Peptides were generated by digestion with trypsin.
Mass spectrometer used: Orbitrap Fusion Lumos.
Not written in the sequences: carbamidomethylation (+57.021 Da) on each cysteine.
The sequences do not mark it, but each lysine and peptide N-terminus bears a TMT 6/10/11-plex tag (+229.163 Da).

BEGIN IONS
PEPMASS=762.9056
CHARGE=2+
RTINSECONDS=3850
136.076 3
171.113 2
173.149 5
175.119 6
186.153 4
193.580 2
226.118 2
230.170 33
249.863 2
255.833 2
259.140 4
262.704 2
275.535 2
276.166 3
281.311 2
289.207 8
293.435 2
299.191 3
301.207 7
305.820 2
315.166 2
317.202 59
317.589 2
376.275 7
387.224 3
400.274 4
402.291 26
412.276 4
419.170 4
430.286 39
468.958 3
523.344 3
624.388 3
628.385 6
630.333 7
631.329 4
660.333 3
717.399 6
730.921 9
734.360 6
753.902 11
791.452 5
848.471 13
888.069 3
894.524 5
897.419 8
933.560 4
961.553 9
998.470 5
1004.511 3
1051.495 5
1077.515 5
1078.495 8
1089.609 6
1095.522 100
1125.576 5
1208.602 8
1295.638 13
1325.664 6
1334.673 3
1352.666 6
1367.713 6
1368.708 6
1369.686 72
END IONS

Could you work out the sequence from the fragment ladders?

The 2+ precursor ion, m/z 762.9056, has neutral mass 1523.797 Da.

With water plus a proton (19.018) as the starting point, the y ladder from the C-terminus reads:
y1 175.119: +156.101 = R
y2 276.166: +101.047 = T
y ion 734.360: +458.194 = an unresolved gap
y ion 897.419: +163.059 = Y
y ion 998.470: +101.051 = T
y ion 1095.522: +97.052 = P
y ion 1208.602: +113.080 = L/I
The gap from the last y ion to the whole peptide (MH+) is 316.20, which corresponds to S with the terminal +229.16

The b series goes from the N-terminus, and its starting value is a proton (1.007):
b1 317.202: +316.195 = S with the terminal +229.16
b2 430.286: +113.084 = L/I
b4 628.385: +198.099 = a gap, perhaps P + T
b5 791.452: +163.067 = Y
b6 848.471: +57.019 = G
b7 961.553: +113.082 = L/I
b8 1089.609: +128.056 = Q
Step from the last b ion to MH+ less water: 417.18 = an unresolved gap

Across the two ladders, b 1089.609 to the complement of y 276.166: 160.04 = C(+57.02)

The matched peptide reads SIPTYGLQCTR and has a calculated mass of 1523.797 Da. Telling L from I takes more than these masses.

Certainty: confident
Assigned peaks:
y9	1095.522
b1	317.202
b2	430.286
whole tag	230.170
a2	402.291
b6	848.471
precursor-H2O²⁺	753.902
b7	961.553
a1	289.207
y9-NH3	1078.495
y10	1208.602
y7	897.419
y1	175.119
y6	734.360
b8	1089.609
b4	628.385
y9-H2O	1077.515
b5	791.452
y8	998.470
b2-H2O	412.276
a7	933.560
y3-NH3	419.170
y2-NH3	259.140
Imm-Y	136.076
y2	276.166
internal PTYGLQ	660.333
internal GL	171.113